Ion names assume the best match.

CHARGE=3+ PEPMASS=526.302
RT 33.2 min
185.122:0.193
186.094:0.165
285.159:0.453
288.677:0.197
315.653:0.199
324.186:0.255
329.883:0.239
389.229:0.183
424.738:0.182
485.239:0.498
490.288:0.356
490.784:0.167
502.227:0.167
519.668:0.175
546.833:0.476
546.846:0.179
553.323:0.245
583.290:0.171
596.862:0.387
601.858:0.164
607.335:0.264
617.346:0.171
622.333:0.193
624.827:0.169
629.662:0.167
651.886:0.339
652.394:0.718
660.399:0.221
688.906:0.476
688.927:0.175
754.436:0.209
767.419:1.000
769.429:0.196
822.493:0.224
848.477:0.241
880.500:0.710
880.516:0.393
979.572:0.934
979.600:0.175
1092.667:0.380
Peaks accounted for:
652.394	y6
767.419	y7
880.500	y8
979.572	y9
490.288	y9^2
1092.667	y10
546.833	y10^2
660.399	y12^2
688.906	y13^2
485.239	b5
651.886	y12-NH3^2
285.159	int(GQV)
Candidates, best first:
#1 AEGQVLVLDGRGHLL, probability 0.99
Modified residues: none
Formula: C69H117N21O21
Intensity explained: 53%
Cleavages seen: 7 of 14
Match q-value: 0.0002
Protein match: Large ribosomal subunit protein uL13 (Rpl13a, P19253)
Protein positions: 2-16
Organism: Mus musculus
Residues whose order the peaks leave open: A1-E2, Q4-V5, G10-L15

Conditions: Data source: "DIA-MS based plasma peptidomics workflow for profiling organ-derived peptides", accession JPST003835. This sample is of Mus musculus origin. The sample: material: liver; extract: endogenous peptide extract. No protease digestion was performed before the peptides were measured. Recorded on timsTOF HT.